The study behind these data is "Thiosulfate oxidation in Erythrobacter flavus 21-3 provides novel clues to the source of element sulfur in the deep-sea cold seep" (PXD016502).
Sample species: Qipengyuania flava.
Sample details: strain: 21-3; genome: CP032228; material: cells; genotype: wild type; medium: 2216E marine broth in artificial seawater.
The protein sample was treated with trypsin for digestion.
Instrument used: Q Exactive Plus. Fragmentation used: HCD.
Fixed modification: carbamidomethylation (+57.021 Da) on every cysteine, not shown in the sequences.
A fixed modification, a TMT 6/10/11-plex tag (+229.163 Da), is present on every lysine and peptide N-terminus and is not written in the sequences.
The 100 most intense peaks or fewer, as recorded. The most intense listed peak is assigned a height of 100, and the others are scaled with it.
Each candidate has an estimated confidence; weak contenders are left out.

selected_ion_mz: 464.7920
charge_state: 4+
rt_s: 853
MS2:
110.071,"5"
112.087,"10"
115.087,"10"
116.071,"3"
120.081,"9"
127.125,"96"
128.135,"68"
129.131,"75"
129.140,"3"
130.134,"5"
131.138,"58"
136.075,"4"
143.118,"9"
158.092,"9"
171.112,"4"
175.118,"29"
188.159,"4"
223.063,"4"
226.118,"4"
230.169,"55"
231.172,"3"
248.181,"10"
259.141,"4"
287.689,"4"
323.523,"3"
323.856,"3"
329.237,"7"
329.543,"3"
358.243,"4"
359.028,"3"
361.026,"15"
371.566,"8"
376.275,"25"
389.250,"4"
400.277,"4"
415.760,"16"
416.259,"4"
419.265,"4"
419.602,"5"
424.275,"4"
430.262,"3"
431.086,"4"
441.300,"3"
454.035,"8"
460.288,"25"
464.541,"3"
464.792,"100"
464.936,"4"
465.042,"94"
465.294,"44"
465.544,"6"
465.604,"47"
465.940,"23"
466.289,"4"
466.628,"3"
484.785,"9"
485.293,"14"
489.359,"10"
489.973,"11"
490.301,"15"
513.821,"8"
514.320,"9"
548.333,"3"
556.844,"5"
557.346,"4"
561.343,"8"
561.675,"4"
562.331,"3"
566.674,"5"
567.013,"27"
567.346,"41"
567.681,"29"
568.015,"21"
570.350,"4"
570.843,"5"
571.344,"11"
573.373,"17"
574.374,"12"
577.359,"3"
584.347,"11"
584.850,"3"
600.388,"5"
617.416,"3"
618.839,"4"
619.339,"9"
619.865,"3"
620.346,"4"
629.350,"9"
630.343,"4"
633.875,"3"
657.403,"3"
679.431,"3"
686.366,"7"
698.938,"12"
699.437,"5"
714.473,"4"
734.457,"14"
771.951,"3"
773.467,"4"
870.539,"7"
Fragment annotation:
- parent^4, 464.792
- reporter, 127.125
- parent^4+i, 465.042
- reporter, 129.131
- reporter, 128.135
- reporter, 131.138
- whole tag, 230.169
- parent^4+2i, 465.294
- y1, 175.118
- y4, 460.288
- y5, 573.373
- b3^2, 415.760
- b4-NH3^2, 485.293
- b9^2, 734.457
- y5+i, 574.374
- b8^2, 698.938
- b9^3, 489.973
- b6-NH3^2, 584.347
- y10^2, 571.344
- Imm-R-NH3, 112.087
- y9^2+i, 514.320
- y1-NH3, 158.092
- b11^3, 561.343
- y9^2, 513.821
- y8, 870.539
- parent^4+3i, 465.544
- b8^2+i, 699.437
- reporter, 130.134
- y3, 389.250
- y2-NH3, 259.141
- b2^2, 358.243
- b11^3+i, 561.675
- b3^2+i, 416.259
- reporter, 129.140
- b7-NH3^2, 633.875
- b6-NH3^2+i, 584.850
- whole tag+i, 231.172
- y10-H2O^2, 562.331
- b4^3, 329.543
Sequence: QKDRPTVLALTR 0.99
Mods: only the fixed ones
Calculated monoisotopic mass: 1855.1409 Da
Mass error: -1.1 ppm
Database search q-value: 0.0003